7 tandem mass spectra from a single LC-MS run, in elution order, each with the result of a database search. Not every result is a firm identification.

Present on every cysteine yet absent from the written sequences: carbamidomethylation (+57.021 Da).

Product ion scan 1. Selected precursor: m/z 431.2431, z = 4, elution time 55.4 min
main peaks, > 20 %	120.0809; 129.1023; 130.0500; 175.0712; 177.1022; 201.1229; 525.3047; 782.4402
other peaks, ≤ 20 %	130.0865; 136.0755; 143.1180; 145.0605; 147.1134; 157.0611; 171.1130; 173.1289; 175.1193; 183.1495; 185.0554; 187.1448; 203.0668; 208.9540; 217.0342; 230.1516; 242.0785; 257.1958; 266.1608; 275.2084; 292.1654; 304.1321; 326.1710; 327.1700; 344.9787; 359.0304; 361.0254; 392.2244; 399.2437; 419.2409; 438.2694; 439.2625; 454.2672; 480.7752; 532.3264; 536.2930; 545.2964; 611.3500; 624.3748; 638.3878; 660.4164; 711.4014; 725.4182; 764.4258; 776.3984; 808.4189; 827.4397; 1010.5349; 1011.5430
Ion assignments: {"y1 +K": 147.1134, "y2 +K": 275.2084, "y3 +Y": 438.2694, "y4 +S": 525.3047, "y5 +I": 638.3878, "y6 +S": 725.4182, "y7 +G": 782.4402, "y9 +DI": 1010.5349, "b2 +DS": 203.0668, "b7": 711.4014, "y1-H2O": 129.1023, "y1-NH3": 130.0865, "y2-H2O": 257.1958, "y7-H2O": 764.4258, "y8-H2O++": 439.2625, "b2-H2O": 185.0554, "b3-H2O": 242.0785, "b8-H2O": 808.4189, "a2": 175.0712, "PID internal": 326.1710, "KPID internal": 454.2672, "Imm-Y": 136.0755, "y9 13C": 1011.5430}
Assignment: DSGLKPIDIGSISYKK isolated at M+1
Conf.: high
Protein's organism: Streptococcus mutans; Observed mass: 1720.943 Da (M+1 peak)

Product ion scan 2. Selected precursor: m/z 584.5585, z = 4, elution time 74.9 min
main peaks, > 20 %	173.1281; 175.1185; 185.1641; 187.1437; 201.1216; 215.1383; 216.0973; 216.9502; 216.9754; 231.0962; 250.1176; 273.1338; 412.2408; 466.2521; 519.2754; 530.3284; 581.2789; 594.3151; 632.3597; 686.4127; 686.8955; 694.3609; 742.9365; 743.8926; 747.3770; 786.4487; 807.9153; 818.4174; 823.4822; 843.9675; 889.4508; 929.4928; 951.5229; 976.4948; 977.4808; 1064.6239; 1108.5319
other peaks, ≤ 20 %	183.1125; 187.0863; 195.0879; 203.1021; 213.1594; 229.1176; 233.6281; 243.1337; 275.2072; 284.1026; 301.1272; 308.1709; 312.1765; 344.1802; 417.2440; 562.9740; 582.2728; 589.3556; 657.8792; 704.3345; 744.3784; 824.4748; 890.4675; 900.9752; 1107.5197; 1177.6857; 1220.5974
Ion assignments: {"y1 +R": 175.1185, "y3 +LE": 417.2440, "y4 +I": 530.3284, "y6 +GV": 686.4127, "y7 +H": 823.4822, "y7++": 412.2408, "y8 +Q": 951.5229, "y9 +L": 1064.6239, "y10 +I": 1177.6857, "y10++": 589.3556, "y11++ +H": 657.8792, "y13++ +IG": 742.9365, "y14++ +S": 786.4487, "y15++ +N[+0.9840]": 843.9675, "y15+++": 562.9740, "y16++ +N": 900.9752, "y17++ +G": 929.4928, "b2 +VT": 201.1216, "b2-H2O": 183.1125, "a2": 173.1281, "IGH internal": 308.1709}
Assignment: VTNYGNN[+0.9840]SIGHILQHGVILER
Conf.: fairly high
Next best: VTNYGN[+0.9840]NSIGHILQHGVILER [very low]
Protein's organism: Streptococcus mutans; Observed mass: 2334.205 Da

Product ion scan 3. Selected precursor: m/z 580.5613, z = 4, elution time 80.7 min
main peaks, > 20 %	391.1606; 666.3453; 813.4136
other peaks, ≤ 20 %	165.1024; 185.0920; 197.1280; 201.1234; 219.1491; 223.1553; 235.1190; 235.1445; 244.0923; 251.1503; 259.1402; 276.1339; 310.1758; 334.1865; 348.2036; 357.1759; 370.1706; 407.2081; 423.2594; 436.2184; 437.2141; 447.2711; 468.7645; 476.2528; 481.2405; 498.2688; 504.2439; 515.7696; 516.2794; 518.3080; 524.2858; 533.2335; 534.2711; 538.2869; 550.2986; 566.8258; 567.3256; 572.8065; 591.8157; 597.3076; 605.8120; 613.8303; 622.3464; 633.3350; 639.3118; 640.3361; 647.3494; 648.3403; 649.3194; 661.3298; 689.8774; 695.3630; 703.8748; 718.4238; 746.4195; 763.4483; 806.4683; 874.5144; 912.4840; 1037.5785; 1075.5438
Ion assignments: {"y2 +YK": 310.1758, "y3 +L": 423.2594, "y4 +D": 538.2869, "y5 +Q": 666.3453, "y6 +F": 813.4136, "y6++": 407.2081, "y7 +V": 912.4840, "y8 +Y": 1075.5438, "b2 +VP": 197.1280, "b3 +H": 334.1865, "b4 +L": 447.2711, "b5 +A": 518.3080, "b6 +D": 633.3350, "b7 +L": 746.4195, "b8 +K": 874.5144, "b12++": 622.3464, "b13++ +Y": 703.8748, "y5-H2O": 648.3403, "y5-NH3": 649.3194, "b12-NH3++": 613.8303, "b13-NH3++": 695.3630, "a7": 718.4238, "PS internal": 185.0920, "HL-CO internal": 223.1553, "PH internal": 235.1190, "QD internal": 244.0923, "HL internal": 251.1503, "FQ internal": 276.1339, "PHL internal": 348.2036, "QDL internal": 357.1759, "PSGQ internal": 370.1706, "FQD internal": 391.1606, "HLAD internal": 437.2141, "FQDL internal": 504.2439, "PSGQY internal": 533.2335, "PHLADL internal": 647.3494}
Assignment: VPHLADLKPSGQYVFQDLYK isolated at M+1
Conf.: high
Protein's organism: Streptococcus mutans; Observed mass: 2318.216 Da (M+1 peak)

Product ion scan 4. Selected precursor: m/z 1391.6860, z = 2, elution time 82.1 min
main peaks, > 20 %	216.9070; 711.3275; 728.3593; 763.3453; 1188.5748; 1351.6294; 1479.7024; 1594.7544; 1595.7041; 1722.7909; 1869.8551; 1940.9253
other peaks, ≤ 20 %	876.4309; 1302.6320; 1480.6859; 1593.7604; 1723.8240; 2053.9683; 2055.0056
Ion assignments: {"y7": 763.3453, "y8 +L": 876.4309, "y11 +PSQ": 1188.5748, "y12 +Y": 1351.6294, "y13 +Q": 1479.7024, "y14 +D": 1594.7544, "y15 +K": 1722.7909, "y16 +F": 1869.8551, "y17 +A": 1940.9253, "y18 +L": 2053.9683, "b7": 728.3593, "b14": 1593.7604, "b7-NH3": 711.3275}
Assignment: ALDNSNLLAFKDQYPSQLSGGMQQR isolated at M+1
Conf.: fairly high
Protein's organism: Streptococcus mutans; Observed mass: 2781.357 Da (M+1 peak)

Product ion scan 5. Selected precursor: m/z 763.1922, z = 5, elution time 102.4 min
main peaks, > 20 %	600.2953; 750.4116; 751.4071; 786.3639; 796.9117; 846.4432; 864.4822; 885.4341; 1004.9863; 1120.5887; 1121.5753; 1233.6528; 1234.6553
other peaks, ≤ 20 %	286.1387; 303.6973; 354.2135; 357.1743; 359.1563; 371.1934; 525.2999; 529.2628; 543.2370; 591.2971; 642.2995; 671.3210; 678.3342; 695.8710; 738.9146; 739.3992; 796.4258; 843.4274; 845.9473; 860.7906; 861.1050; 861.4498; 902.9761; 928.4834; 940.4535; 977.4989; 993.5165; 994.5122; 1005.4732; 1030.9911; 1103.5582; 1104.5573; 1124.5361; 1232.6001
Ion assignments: {"y4": 525.2999, "y6 +PQ[+0.9840]": 751.4071, "y7 +I": 864.4822, "y8 +E": 993.5165, "y9 +Q": 1121.5753, "y10 +I": 1234.6553, "y12++ +GV": 695.8710, "y13++ +S": 739.3992, "y14++ +D": 796.9117, "y15++ +V": 846.4432, "y16++ +L": 902.9761, "y23+++": 860.7906, "b5": 529.2628, "b6 +A": 600.2953, "b8 +AD": 786.3639, "b9 +V": 885.4341, "b12 +FSL": 1232.6001, "b18++": 940.4535, "y9-H2O": 1103.5582, "y9-NH3": 1104.5573, "y22-NH3++": 1233.6528, "PST internal": 286.1387, "DQL internal": 357.1743, "TAAD internal": 359.1563, "IQE internal": 371.1934, "PSTAAD internal": 543.2370, "y8 13C": 994.5122}
Assignment: KDPSTAADVFSLPHDQLGQLVDSGVIQEIPQ[+0.9840]KYSK
Conf.: fairly high
Protein's organism: Streptococcus mutans; Observed mass: 3810.925 Da

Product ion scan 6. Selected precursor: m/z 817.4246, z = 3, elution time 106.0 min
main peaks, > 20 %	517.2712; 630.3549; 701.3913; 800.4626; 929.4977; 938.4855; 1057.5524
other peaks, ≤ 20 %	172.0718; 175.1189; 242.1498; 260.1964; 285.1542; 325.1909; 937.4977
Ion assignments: {"y1 +R": 175.1189, "y4 +ENV": 517.2712, "y5 +I": 630.3549, "y6 +A": 701.3913, "y7 +V": 800.4626, "y8 +E": 929.4977, "y9 +Q": 1057.5524, "b2 +NG": 172.0718, "b3 +L": 285.1542}
Assignment: NGLSLNQFLYNQQEVAIENVR isolated at M+1
Conf.: fairly high
Protein's organism: Streptococcus mutans; Observed mass: 2449.252 Da (M+1 peak)

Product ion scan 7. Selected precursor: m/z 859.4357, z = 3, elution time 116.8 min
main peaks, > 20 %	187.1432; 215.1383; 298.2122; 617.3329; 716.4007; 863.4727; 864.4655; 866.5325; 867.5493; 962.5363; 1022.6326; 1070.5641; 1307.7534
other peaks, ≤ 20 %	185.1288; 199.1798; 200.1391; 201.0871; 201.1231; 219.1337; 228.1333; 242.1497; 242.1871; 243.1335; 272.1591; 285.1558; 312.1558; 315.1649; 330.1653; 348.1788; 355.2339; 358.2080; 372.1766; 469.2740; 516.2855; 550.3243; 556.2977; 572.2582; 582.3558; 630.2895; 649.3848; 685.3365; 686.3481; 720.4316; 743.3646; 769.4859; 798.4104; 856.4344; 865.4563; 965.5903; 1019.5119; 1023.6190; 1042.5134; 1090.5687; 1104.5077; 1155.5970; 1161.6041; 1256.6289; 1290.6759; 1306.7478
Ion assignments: {"y5": 516.2855, "y6 +T": 617.3329, "y7 +V": 716.4007, "y8 +F": 863.4727, "y9 +V": 962.5363, "y12 +EAQ": 1290.6759, "b2 +AE": 201.0871, "b5 +IEE": 572.2582, "b6 +I": 685.3365, "LSA internal": 272.1591, "GNI internal": 285.1558, "EIE internal": 372.1766}
Assignment: AEIEEILSANSQEAQVFVTGNIGR isolated at M+1
Conf.: medium
Next best: AEIEEILSAN[+0.9840]SQEAQVFVTGNIGR [very low]
Protein's organism: Streptococcus mutans; Observed mass: 2575.285 Da (M+1 peak)

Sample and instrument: The sample analysed here came from Streptococcus mutans serotype C. The peptides come from proteins digested with trypsin. What were the spectra measured on? Q Exactive HF.